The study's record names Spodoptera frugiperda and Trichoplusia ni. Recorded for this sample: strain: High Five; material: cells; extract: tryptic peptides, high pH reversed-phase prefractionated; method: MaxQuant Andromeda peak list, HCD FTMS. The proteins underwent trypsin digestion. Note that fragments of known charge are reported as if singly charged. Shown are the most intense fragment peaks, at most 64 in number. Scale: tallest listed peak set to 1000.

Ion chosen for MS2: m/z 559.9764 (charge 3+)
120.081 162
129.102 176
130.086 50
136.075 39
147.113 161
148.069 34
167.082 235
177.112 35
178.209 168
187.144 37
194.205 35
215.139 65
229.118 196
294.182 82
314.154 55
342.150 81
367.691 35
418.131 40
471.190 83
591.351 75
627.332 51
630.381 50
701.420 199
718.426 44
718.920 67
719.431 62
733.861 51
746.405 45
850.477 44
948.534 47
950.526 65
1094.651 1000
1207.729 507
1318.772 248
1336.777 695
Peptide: [Glu->pyro-Glu]-EMVELPLRHPSLFK
Confidence: 0.75
Observed mass: 1676.907 Da
What each peak is: F immonium 120.081; y1-H2O 129.102; y1-NH3 130.086; y1 147.113; internal-VE 229.118; y2 294.182; a3 314.154; b3 342.150; b4 471.190; y5 591.351; b11-H2O++ 627.332; y12++ 718.426; y9 1094.651; y10 1207.729; y11-H2O 1318.772; y11 1336.777